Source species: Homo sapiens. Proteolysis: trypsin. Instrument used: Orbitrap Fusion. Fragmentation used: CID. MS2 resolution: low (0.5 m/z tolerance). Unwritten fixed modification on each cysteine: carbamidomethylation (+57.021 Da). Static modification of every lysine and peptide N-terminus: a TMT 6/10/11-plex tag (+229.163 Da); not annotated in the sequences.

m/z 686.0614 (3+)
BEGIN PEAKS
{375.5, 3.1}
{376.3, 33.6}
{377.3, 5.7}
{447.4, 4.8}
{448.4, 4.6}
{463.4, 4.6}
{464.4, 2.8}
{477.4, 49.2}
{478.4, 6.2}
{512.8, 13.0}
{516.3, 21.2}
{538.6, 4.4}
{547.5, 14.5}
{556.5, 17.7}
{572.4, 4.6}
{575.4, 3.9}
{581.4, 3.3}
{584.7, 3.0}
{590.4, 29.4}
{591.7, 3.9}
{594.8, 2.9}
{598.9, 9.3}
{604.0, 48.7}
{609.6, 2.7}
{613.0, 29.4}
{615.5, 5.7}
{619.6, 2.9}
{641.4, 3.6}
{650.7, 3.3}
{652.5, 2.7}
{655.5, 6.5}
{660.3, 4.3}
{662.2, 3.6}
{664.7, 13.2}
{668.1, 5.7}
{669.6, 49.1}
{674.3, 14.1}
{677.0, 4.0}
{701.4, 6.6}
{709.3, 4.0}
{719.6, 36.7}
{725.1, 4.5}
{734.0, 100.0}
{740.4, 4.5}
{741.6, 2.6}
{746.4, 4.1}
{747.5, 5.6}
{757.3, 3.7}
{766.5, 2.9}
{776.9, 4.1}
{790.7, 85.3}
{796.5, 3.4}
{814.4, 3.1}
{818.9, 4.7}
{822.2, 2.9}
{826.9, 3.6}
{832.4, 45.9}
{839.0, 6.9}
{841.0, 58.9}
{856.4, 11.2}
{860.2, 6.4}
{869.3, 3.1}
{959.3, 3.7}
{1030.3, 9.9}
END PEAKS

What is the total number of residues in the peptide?
Its length is 14 residues.

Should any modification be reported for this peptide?
No, none.

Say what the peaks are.
y1 +K (376.3), y2 +T (477.4), y3 +L (590.4), y4 +E (719.6), y5 +L (832.4), y10²⁺ (674.3), b5 (766.5), b7²⁺ +EE (512.8), b8²⁺ +S (556.5), b9²⁺ +L (613.0), b10²⁺ +L (669.6), b11²⁺ +E (734.0), b12²⁺ +L (790.7), b13²⁺ +T (841.0), b8-H2O²⁺ (547.5), b9-H2O²⁺ (604.0), y1 iso1 (377.3), y2 iso1 (478.4)

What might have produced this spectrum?
TLHQGEESLLELTK
Probability correct: 0.99

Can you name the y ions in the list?
y1, y2, y3, y4, y5 and y10.

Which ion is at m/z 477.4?
At m/z 477.4 the ion is y2, which denotes the last 2 residues (TK), charge 1+.

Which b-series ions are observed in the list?
b5, b7, b8, b9, b10, b11, b12 and b13.

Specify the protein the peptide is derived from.
Probable E3 ubiquitin-protein ligase HECTD4 (HECTD4, Q9Y4D8), residues 2543 to 2556.